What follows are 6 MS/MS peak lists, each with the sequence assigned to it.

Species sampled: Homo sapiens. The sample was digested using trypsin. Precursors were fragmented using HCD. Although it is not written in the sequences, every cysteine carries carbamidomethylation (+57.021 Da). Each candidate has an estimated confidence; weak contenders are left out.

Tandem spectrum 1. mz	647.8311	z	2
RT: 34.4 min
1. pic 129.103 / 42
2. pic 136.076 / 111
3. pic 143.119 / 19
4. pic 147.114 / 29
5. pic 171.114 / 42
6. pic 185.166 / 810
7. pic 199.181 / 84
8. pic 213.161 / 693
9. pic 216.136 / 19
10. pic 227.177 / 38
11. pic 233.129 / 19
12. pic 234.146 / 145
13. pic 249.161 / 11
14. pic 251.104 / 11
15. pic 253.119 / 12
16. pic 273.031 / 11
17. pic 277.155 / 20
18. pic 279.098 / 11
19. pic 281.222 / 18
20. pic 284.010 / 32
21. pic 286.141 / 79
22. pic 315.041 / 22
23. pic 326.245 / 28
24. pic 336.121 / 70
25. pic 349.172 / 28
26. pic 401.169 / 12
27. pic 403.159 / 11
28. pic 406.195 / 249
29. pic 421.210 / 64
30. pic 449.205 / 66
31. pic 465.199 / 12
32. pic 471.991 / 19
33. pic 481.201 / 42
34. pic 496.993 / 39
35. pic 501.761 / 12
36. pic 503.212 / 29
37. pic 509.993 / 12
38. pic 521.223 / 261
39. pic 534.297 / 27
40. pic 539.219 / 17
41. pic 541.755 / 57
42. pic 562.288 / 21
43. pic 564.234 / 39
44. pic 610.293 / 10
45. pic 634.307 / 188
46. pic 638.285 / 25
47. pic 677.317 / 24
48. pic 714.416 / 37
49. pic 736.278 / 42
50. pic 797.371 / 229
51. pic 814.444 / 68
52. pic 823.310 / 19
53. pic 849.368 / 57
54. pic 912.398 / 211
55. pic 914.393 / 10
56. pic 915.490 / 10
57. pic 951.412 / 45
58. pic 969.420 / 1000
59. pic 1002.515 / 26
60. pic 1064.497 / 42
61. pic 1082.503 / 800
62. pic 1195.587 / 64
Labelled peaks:
y9	969.420
a2	185.166
y10	1082.503
b2	213.161
y5	521.223
y4	406.195
y7	797.371
y8	912.398
y6	634.307
y2	234.146
immonium Y	136.076
LI-CO internal	199.181
IGD internal	286.141
GDY internal	336.121
IGDY internal	449.205
y11	1195.587
y10++	541.755
y9-H2O	951.412
IG internal	171.114
y10-H2O	1064.497
y1-H2O	129.103
LI internal	227.177
y1	147.114
y5-H2O	503.212
y3	349.172
b3	326.245
YI internal	277.155
y2-H2O	216.136
IG-CO internal	143.119
IN[+0.9840]GD internal	401.169
YI-CO internal	249.161
DY internal	279.098
DY-CO internal	251.104
Plausible peptides: {"VLIGDYIN[+0.9840]GDSK": 0.99}
Molecular formula: C57H91N13O21
Theoretical neutral mass: 1293.6452 Da
Mass error: +1.9 ppm
Bonds covered: 11 of 11
Protein match: Protein mono-ADP-ribosyltransferase PARP11 (PARP11, Q9NR21)
Order taken from the database: none

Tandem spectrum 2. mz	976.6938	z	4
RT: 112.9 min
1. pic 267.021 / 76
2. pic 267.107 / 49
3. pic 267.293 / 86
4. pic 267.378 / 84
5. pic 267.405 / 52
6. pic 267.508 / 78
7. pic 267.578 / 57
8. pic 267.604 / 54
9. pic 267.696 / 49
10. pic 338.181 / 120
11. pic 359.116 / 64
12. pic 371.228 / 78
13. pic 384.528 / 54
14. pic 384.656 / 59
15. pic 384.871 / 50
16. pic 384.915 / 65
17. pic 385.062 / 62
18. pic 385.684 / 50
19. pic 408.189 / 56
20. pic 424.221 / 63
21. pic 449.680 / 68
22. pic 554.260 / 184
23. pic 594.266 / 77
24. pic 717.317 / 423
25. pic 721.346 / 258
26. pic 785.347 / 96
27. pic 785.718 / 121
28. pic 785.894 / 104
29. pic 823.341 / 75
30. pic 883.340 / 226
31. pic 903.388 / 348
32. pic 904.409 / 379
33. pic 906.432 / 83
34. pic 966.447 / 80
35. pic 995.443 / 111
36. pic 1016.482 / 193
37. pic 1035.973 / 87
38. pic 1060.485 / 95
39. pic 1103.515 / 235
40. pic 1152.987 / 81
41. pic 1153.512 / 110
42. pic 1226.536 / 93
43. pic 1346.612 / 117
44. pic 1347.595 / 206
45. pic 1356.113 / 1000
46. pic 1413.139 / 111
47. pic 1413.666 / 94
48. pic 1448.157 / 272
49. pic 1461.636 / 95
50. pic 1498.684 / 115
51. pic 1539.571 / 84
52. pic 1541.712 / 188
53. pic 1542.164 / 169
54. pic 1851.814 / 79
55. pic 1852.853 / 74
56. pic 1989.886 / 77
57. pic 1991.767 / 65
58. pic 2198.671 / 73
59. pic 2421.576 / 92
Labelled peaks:
y20++	1356.113
y5	717.317
y20+++	904.409
y6	903.388
y22++	1448.157
y8	1103.515
y20-NH3++	1347.595
y7	1016.482
y4	554.260
y2	338.181
y10	1346.612
y11	1461.636
y14	1851.814
LSVA internal	371.228
PYFW internal	594.266
b7	823.341
NED internal	359.116
PYF internal	408.189
EH internal	267.107
Plausible peptides: {"YSNEDTLSVALPYFWEHFDKDGWSLWYSEYR": 0.90}
Molecular formula: C185H243N41O54
Theoretical neutral mass: 3902.7529 Da
Mass error: -1.7 ppm
Bonds covered: 12 of 30
Protein match: Elongation factor 1-gamma (EEF1G, P26641)
Order taken from the database: Y1-L7, S8-V9, A10-L11, P12-H17, F18-K20, G22-W23, S28-E29, Y30-R31

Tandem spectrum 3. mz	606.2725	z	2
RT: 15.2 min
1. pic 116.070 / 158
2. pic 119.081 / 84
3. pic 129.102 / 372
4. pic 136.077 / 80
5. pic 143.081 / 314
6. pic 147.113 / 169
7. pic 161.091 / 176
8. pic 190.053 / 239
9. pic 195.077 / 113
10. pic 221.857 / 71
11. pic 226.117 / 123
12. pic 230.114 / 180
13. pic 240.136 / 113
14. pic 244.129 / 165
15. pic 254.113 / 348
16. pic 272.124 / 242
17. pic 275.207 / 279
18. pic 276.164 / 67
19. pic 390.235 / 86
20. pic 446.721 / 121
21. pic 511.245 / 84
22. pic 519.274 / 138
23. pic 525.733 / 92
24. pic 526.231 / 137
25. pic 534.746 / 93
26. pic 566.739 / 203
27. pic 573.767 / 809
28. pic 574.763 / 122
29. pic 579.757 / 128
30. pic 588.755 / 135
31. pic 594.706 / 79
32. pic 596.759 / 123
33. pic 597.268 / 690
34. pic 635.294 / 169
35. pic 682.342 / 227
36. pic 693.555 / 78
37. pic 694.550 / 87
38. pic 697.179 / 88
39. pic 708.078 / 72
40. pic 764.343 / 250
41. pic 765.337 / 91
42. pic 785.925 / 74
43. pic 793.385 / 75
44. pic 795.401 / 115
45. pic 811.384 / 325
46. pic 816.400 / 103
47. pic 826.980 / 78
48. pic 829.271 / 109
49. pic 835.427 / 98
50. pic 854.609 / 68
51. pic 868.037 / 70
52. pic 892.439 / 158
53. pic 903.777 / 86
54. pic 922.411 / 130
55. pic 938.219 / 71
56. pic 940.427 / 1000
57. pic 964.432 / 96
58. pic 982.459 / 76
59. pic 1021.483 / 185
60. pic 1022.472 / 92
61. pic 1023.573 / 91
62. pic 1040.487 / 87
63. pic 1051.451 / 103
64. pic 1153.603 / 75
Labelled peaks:
y7	940.427
parent-H2O++	597.268
y1-H2O	129.102
b2-H2O	254.113
y6	811.384
y2	275.207
b2	272.124
y5	682.342
y1	147.113
a2	244.129
a1	116.070
y4	519.274
y8-NH3++	526.231
y7-H2O	922.411
y8-NH3	1051.451
y8++	534.746
y3	390.235
immonium Y	136.077
Plausible peptides: {"[+42.0106]-TQEEYEDKK": 0.99}
Molecular formula: C51H78N12O22
Theoretical neutral mass: 1210.5354 Da
Mass error: -4.1 ppm
Bonds covered: 8 of 8
Protein match: Versican core protein (VCAN, P13611)
Order taken from the database: none

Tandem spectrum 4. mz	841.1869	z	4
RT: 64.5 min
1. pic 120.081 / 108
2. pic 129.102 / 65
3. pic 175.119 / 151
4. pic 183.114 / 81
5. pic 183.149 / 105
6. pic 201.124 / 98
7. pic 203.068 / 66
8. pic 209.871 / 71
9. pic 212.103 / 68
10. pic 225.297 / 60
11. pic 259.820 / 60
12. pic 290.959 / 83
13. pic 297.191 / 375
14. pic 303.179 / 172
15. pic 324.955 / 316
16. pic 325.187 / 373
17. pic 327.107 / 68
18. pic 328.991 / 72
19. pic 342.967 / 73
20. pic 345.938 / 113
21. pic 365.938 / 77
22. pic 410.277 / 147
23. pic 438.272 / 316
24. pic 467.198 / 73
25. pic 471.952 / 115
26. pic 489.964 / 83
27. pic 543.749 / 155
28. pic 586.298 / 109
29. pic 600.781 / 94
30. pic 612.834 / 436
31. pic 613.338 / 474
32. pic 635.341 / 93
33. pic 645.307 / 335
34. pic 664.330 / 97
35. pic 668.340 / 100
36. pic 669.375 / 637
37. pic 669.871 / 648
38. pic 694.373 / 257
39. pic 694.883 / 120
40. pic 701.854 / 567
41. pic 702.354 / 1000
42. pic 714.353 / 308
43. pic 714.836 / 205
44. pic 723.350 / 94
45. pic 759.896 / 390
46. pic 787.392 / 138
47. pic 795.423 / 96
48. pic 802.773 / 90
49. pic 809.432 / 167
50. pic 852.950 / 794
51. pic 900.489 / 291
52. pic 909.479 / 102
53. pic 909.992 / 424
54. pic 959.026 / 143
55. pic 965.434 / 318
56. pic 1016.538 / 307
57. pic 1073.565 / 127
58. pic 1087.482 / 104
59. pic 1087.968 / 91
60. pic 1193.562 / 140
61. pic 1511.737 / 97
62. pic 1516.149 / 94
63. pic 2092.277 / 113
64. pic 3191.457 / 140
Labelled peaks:
y14++	852.950
y12++	759.896
b13-H2O++	714.353
y17++	1016.538
y15-H2O++	900.489
y11++	694.373
b13-NH3++	714.836
y2	303.179
y13++	809.432
b10-H2O++	543.749
y1	175.119
y16++	959.026
immonium F	120.081
b10-NH3	1087.482
y15++	909.479
y5-NH3	668.340
b13++	723.350
b11-NH3++	600.781
Plausible peptides: {"QVDQGRGFESILDVLSVMYINAQLPREQR": 0.90}
Molecular formula: C146H237N43O46S
Theoretical neutral mass: 3360.7249 Da
Mass error: -1.9 ppm
Bonds covered: 9 of 28
Protein match: MTOR-associated protein MEAK7 (MEAK7, Q6P9B6)
Order taken from the database: Q1-L12, Y19-E27

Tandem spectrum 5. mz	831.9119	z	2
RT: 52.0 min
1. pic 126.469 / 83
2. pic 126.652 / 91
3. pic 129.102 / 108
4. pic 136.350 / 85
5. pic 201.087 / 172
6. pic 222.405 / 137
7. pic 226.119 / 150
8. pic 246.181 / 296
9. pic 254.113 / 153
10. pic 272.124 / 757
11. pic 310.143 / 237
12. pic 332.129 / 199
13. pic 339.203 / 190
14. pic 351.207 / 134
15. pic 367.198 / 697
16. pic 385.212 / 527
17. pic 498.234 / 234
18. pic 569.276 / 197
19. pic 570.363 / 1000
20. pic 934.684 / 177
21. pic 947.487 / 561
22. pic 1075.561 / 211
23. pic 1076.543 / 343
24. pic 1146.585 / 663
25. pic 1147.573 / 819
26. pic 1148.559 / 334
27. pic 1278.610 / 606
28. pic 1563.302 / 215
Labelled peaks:
y5	570.363
y10	1147.573
b3	272.124
b4-H2O	367.198
y11	1278.610
y8	947.487
b4	385.212
y9	1076.543
y2	246.181
b5-H2O	498.234
MAE internal	332.129
b6-H2O	569.276
b2	201.087
b3-H2O	254.113
y1-H2O	129.102
Plausible peptides: {"EAALMAEFDN[+0.9840]PNIVK": 0.90}
Molecular formula: C73H115N17O25S
Theoretical neutral mass: 1661.7971 Da
Mass error: +7.3 ppm
Bonds covered: 8 of 14
Protein match: Muscle, skeletal receptor tyrosine-protein kinase (MUSK, O15146)
Order taken from the database: E1-A2, F8-N10, P11-I13, V14-K15

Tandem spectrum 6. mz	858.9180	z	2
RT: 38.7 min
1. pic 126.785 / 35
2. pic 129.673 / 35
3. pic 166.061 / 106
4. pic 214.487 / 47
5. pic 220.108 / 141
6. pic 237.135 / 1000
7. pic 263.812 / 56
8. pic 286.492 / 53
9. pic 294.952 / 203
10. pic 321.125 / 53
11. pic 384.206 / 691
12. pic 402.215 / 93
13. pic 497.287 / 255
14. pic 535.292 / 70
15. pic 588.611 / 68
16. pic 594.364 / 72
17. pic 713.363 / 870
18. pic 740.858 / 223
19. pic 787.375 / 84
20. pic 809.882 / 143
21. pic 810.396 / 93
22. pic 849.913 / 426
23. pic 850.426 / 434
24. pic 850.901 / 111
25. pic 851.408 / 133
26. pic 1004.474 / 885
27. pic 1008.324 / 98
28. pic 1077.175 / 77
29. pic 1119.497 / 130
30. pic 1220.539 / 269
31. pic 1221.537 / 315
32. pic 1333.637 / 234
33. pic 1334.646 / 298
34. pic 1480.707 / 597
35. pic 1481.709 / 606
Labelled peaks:
b2	237.135
y8	1004.474
b6	713.363
b3	384.206
y12 isotope	1481.709
y12	1480.707
parent-H2O++	849.913
y10 isotope	1221.537
y11 isotope	1334.646
y10	1220.539
b4	497.287
y11	1333.637
y12++	740.858
y9	1119.497
y4	535.292
Plausible peptides: {"VHFLTDPENEMKEK": 0.90}
Molecular formula: C75H117N19O25S
Theoretical neutral mass: 1715.8189 Da
Mass error: +1.5 ppm
Bonds covered: 6 of 13
Protein match: Tumor necrosis factor alpha-induced protein 3 (TNFAIP3, P21580)
Order taken from the database: V1-H2, P7-E10, M11-K14